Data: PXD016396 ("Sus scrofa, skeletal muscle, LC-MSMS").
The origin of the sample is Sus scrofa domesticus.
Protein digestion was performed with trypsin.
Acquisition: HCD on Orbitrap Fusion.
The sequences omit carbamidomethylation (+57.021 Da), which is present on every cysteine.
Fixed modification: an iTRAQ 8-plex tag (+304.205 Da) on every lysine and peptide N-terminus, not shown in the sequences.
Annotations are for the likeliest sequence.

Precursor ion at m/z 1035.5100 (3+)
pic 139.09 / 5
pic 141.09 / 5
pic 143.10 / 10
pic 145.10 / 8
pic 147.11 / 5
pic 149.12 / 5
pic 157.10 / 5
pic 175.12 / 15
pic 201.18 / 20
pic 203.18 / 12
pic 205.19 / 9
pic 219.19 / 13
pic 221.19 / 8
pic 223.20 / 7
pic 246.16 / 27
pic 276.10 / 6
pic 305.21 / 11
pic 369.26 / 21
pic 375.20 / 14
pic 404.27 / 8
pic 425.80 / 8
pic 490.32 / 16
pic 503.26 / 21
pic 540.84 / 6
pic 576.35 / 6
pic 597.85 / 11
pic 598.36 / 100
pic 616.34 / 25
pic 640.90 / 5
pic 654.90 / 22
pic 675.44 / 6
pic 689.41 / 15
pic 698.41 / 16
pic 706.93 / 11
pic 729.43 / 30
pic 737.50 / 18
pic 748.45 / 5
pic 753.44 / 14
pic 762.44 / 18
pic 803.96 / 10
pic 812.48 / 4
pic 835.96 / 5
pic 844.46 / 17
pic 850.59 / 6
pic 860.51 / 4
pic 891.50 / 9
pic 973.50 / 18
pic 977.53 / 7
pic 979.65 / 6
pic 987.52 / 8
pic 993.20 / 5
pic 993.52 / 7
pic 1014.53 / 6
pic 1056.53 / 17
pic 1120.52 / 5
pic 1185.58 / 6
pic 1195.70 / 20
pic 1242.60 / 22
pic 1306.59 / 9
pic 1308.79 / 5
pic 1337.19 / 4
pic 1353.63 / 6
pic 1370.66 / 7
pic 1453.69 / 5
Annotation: {"y1": 175.12, "y2": 246.16, "internal QM[Oxidation]": 276.10, "b1 2+": 369.26, "y3": 375.20, "b2 2+": 425.80, "b3 2+": 490.32, "y4": 503.26, "b4 2+": 540.84, "b5 2+": 598.36, "y5": 616.34, "b6 2+": 654.90, "b7-H2O 2+": 689.41, "b7 2+": 698.41, "y6": 729.43, "b1": 737.50, "b8-H2O 2+": 753.44, "b8 2+": 762.44, "b9 2+": 835.96, "y7": 844.46, "b2": 850.59, "y8": 973.50, "b3": 979.65, "y9-CH4SO": 1056.53, "y9": 1120.52, "b5": 1195.70, "y11-CH4SO": 1242.60, "y11": 1306.59, "b6": 1308.79}
Possible peptides: {"KLETDISQM[Oxidation]QGEM[Oxidation]EDILQEAR": 0.90}
Mods: oxidation on M9 and oxidation on M13 | Molecular formula: C115[13C]14H218N34[15N]2O47S2 | Theoretical neutral mass: 3103.5627 Da | Intensity explained: 67% | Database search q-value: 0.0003 | Neutral mass: 3103.508 Da | Order taken from the database: G11-E12